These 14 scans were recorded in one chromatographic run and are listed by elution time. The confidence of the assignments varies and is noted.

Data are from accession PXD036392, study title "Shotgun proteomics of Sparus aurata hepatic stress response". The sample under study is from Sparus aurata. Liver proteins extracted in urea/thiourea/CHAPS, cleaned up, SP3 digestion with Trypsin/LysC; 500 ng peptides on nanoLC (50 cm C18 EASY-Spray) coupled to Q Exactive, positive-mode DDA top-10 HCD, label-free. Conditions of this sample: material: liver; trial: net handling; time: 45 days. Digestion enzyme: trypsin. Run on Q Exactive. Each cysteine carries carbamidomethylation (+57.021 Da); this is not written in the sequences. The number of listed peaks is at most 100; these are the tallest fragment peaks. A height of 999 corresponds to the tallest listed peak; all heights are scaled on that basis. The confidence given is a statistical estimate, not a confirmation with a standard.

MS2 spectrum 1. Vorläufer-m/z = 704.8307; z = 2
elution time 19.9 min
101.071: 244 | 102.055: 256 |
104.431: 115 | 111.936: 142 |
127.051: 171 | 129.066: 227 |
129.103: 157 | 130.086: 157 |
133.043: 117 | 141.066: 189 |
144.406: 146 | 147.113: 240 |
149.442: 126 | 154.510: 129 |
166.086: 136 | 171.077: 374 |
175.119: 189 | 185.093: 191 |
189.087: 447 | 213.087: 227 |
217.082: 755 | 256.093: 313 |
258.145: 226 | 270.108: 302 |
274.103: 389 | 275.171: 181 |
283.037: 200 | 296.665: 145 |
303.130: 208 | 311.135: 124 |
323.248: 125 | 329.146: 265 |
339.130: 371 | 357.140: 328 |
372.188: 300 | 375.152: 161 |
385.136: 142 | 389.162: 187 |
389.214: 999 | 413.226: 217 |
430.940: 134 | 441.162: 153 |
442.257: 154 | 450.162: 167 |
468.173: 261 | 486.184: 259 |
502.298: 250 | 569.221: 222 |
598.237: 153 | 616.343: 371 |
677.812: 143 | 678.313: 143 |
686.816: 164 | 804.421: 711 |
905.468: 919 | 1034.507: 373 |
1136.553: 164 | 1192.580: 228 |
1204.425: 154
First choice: TDGTETTSNINQK
Reliability: secure
Error: -0.7 ppm; Share of listed intensity explained: 56%; From protein: Prolyl endopeptidase (LOC115579481, A0A671VTG7); Residues the ladder does not order: T1-D2, T7-S8
Fragment assignments: 101.071 Imm-Q | 102.055 Imm-E | 129.103 y1-H2O | 130.086 y1-NH3 | 147.113 y1 | 189.087 a2 | 217.082 b2 | 256.093 b3-H2O | 258.145 y2-NH3 | 274.103 b3 | 275.171 y2 | 303.130 internal TSN | 357.140 b4-H2O | 372.188 y3-NH3 | 375.152 b4 | 389.214 y3 | 486.184 b5-H2O | 502.298 y4 | 616.343 y5 | 804.421 y7 | 905.468 y8 | 1034.507 y9 | 1192.580 y11

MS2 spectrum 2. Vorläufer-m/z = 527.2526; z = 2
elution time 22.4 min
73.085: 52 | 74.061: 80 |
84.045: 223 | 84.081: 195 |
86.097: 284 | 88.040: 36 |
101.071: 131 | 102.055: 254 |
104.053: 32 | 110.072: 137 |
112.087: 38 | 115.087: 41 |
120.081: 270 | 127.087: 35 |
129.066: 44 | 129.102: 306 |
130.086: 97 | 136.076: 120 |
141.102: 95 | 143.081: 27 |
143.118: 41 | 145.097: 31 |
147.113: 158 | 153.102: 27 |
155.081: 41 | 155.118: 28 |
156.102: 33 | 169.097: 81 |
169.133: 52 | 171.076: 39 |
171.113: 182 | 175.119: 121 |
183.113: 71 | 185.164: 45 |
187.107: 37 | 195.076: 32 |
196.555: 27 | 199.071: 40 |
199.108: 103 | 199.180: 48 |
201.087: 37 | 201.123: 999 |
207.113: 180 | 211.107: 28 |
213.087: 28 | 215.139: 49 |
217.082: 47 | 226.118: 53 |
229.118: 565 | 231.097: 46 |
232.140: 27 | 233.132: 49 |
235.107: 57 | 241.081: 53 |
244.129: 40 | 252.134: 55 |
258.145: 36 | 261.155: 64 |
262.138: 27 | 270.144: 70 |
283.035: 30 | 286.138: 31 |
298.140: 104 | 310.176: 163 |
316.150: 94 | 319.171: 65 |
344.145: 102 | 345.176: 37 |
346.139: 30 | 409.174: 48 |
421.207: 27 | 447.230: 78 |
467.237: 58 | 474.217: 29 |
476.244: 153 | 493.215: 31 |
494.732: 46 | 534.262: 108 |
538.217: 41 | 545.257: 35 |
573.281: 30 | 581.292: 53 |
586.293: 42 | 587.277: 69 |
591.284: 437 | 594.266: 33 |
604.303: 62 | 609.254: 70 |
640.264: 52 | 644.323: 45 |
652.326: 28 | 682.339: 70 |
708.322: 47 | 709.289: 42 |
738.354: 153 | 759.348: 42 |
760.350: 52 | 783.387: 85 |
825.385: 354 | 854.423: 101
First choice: VESFGSQSGR
Reliability: secure
Error: +1.9 ppm; Share of listed intensity explained: 43%; From protein: Peptidyl-prolyl cis-trans isomerase (PPIF, A0A671XFE4); Residues the ladder does not order: V1-E2
Fragment assignments: 84.045 Imm-E-H2O | 101.071 Imm-Q | 102.055 Imm-E | 112.087 Imm-R-NH3 | 120.081 Imm-F | 175.119 y1 | 201.123 a2 | 211.107 b2-H2O | 229.118 b2 | 232.140 y2 | 298.140 b3-H2O | 316.150 b3 | 319.171 y3 | 447.230 y4 | 534.262 y5 | 591.284 y6 | 738.354 y7 | 825.385 y8
Looks chimeric with: TPATTAAEYK, charge 2, m/z 526.77; its peaks: 147.113 y1 | 199.108 b2 | 270.144 b3 | 310.176 y2 | 581.292 y5 | 682.339 y6 | 783.387 y7 | 854.423 y8

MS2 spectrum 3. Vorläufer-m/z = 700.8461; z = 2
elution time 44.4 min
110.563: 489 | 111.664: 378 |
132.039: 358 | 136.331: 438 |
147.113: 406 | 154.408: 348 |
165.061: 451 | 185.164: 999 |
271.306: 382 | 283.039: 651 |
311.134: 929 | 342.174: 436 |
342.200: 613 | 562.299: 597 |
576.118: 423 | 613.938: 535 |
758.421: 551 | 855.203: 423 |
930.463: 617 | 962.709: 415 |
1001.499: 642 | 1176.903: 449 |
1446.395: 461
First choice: EAQAAGDPVACAIK
Reliability: probable
Error: +0.8 ppm; Share of listed intensity explained: 35%; From protein: Ribosome quality control complex subunit NEMF (NEMF, A0A671V5B2); Residues the ladder does not order: E1-A4, G6-D7, P8-V9, A10-I13
Fragment assignments: 147.113 y1 | 311.134 b3-H2O | 342.174 internal AQAA | 562.299 y5 | 758.421 y7 | 930.463 y9 | 1001.499 y10

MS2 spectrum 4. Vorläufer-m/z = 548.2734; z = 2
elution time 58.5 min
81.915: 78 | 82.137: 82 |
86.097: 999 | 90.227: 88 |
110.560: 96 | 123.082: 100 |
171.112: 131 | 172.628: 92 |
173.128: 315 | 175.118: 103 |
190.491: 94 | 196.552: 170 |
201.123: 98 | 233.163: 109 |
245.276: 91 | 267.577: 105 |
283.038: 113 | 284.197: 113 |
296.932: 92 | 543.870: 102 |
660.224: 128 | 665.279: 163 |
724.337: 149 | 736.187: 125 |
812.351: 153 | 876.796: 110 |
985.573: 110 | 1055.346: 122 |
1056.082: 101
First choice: IGLFNSSSDR
Reliability: probable
Error: -3.1 ppm; Share of listed intensity explained: 38%; From protein: Glycogen [starch] synthase (GYS1, A0A671VQQ0); Residues the ladder does not order: I1-G2, N5-D9
Fragment assignments: 86.097 Imm-L/I | 171.112 b2 | 175.118 y1 | 284.197 b3 | 665.279 y6 | 812.351 y7

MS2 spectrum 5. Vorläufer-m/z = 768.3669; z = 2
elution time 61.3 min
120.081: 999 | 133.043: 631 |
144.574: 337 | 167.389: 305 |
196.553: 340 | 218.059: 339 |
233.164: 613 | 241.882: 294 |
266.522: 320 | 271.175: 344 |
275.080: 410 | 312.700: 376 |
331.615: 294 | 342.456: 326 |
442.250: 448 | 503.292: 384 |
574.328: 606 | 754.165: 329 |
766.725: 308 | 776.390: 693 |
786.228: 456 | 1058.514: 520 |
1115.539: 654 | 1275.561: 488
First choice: FLCGGPQSDAGLTGR
Reliability: probable
Error: -0.4 ppm; Share of listed intensity explained: 59%; From protein: S-adenosylmethionine synthase (mat2al, A0A671WRS4); Residues the ladder does not order: F1-L2, G5-Q7, S8-D9, G11-R15
Fragment assignments: 120.081 Imm-F | 133.043 Imm-C(cam) | 218.059 internal CG | 233.164 a2 | 275.080 internal CGG | 503.292 y5 | 574.328 y6 | 776.390 y8 | 1058.514 y11 | 1115.539 y12 | 1275.561 y13

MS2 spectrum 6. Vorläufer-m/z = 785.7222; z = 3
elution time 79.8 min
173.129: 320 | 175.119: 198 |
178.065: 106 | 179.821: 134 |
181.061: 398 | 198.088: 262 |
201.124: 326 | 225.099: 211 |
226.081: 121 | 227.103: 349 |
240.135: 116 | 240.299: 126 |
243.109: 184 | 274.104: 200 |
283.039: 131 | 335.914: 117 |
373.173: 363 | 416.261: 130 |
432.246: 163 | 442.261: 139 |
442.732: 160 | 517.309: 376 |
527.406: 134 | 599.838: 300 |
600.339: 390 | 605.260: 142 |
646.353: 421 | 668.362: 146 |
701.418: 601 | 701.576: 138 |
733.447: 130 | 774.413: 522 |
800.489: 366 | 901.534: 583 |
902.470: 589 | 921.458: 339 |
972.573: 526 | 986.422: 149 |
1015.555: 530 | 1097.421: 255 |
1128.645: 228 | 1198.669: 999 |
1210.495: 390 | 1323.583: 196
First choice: QNPYACHENLLLQQETAAVR
Reliability: probable
Error: +0.4 ppm; Share of listed intensity explained: 39%; From protein: N-acetyltaurine hydrolase (PTER, A0A671VWX0); Residues the ladder does not order: Q1-N2, P3-L10, A17-V19
Fragment assignments: 175.119 y1 | 225.099 b2-H2O | 226.081 b2-NH3 | 243.109 b2 | 373.173 internal ETAA | 416.261 y4 | 442.732 y8-H2O++ | 517.309 y5 | 605.260 b10-H2O++ | 646.353 y6 | 774.413 y7 | 902.470 y8 | 1015.555 y9 | 1097.421 b9-NH3 | 1128.645 y10 | 1210.495 b10-NH3 | 1323.583 b11-NH3

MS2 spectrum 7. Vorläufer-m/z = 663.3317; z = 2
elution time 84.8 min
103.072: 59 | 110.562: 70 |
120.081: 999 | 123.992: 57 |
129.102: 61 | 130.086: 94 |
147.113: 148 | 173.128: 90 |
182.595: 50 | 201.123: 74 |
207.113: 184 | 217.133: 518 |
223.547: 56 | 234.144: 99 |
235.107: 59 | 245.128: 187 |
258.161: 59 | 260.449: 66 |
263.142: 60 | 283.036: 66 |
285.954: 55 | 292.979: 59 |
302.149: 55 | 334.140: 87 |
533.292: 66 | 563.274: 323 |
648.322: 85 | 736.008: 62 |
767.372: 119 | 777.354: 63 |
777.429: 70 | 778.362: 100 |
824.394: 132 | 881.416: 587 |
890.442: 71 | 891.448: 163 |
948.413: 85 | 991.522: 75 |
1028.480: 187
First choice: ISPFGGPYCISK
Reliability: secure
Error: +0.2 ppm; Share of listed intensity explained: 67%; From protein: Dehydrogenase/reductase (SDR family) member 9 (DHRS9, A0A671TML1); Residues the ladder does not order: I1-S2, P7-I10
Fragment assignments: 120.081 Imm-F | 129.102 y1-H2O | 130.086 y1-NH3 | 147.113 y1 | 173.128 a2 | 201.123 b2 | 217.133 internal PF-CO | 234.144 y2 | 245.128 internal PF | 302.149 internal PFG | 563.274 y10++ | 767.372 y6 | 824.394 y7 | 881.416 y8 | 1028.480 y9
Looks chimeric with: ADFVLEDGTLDK, charge 2, m/z 661.83; its peaks: 334.140 b3 | 533.292 y5 | 648.322 y6 | 890.442 y8

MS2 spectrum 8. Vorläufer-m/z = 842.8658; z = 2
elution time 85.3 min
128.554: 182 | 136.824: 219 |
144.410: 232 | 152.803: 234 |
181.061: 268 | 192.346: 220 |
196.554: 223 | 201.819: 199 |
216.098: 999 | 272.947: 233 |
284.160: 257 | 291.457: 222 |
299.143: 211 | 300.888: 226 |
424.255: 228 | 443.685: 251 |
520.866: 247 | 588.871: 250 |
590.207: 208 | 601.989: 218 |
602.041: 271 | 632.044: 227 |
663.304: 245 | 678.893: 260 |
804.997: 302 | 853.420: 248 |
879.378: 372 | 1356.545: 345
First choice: SQLGSWM(+15.99)SESDWQK
Reliability: probable
Error: -1.7 ppm; Share of listed intensity explained: 26%; From protein: phosphoenolpyruvate carboxykinase (GTP) (LOC115570473, A0A671VR66); Residues the ladder does not order: S1-Q2, G4-M7, S8-E9, S10-K14
Fragment assignments: 216.098 b2 | 663.304 y5 | 879.378 y7 | 1356.545 y11

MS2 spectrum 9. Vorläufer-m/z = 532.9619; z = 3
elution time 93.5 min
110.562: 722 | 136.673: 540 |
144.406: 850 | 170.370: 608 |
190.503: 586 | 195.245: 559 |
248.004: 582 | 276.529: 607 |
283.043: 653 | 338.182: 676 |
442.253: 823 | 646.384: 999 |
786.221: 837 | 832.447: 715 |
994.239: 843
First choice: HSILSQVGEGILSTR
Reliability: uncertain
Fragment assignments: 338.182 b3 | 646.384 y6 | 832.447 y8

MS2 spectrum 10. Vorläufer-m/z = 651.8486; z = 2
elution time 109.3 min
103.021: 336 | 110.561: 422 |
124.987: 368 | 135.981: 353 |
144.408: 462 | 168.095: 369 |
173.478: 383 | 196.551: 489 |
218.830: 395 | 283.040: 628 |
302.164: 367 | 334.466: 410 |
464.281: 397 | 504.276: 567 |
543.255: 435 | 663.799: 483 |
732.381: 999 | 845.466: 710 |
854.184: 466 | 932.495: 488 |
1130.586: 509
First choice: ELQSIIDEISR
Reliability: probable
Error: -0.0 ppm; Share of listed intensity explained: 28%; From protein: Desmoplakin (DSP, A0A671Y523); Residues the ladder does not order: E1-Q3, I6-D7, E8-R11
Fragment assignments: 504.276 y4 | 732.381 y6 | 845.466 y7 | 932.495 y8

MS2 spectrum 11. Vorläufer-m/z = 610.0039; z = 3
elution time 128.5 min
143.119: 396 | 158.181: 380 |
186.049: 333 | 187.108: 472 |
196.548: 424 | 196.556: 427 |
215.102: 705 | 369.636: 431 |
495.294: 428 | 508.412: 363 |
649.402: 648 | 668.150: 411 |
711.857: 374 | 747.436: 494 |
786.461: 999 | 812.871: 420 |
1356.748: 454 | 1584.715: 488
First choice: VDENIGLTSLHTLFLR
Reliability: uncertain
Fragment assignments: 187.108 a2 | 215.102 b2 | 649.402 y5 | 786.461 y6

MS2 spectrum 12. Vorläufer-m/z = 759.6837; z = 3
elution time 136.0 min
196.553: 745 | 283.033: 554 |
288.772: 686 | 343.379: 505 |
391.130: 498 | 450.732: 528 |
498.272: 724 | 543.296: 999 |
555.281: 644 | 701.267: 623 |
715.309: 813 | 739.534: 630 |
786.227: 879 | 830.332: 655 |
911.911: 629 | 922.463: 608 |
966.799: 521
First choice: IGMAAVILTEGEDFDCSGTYK
Reliability: uncertain
Fragment assignments: 543.296 b6 | 555.281 y5 | 715.309 y6 | 830.332 y7

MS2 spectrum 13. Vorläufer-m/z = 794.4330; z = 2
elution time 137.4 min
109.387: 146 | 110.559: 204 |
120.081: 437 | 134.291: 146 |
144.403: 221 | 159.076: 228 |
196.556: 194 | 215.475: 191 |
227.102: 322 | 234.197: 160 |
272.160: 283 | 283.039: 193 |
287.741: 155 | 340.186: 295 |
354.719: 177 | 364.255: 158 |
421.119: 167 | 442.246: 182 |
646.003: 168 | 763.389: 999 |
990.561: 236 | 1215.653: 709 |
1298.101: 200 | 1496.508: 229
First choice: SALTPELIPALCFR
Reliability: probable
Error: +1.5 ppm; Share of listed intensity explained: 51%; From protein: Family with sequence similarity 120 member C (FAM120C, A0A671VDP7); Residues the ladder does not order: S1-A2, P5-I8, P9-R14
Fragment assignments: 120.081 Imm-F | 159.076 b2 | 227.102 internal PE | 272.160 b3 | 340.186 internal PEL | 763.389 y6 | 1215.653 y10

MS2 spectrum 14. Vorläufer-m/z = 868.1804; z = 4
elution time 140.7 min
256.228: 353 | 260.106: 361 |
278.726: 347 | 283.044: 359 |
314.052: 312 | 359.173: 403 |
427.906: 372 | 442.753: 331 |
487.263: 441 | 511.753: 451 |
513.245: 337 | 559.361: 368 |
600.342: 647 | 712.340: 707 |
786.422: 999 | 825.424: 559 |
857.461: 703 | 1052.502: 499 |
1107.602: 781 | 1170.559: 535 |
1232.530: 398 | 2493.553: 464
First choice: VHEFQAINTEVVACSVDSQFTHLAWINTPR
Reliability: probable
Error: +1.2 ppm; Share of listed intensity explained: 52%; From protein: thioredoxin-dependent peroxiredoxin (PRDX4, A0A671TQ81); Residues the ladder does not order: V1-F4, Q5-A6, N8-T21, H22-L23, N27-R30
Fragment assignments: 487.263 y4 | 511.753 b9-H2O++ | 513.245 b4 | 600.342 y5 | 712.340 b6 | 786.422 y6 | 825.424 b7 | 857.461 y7 | 1107.602 y9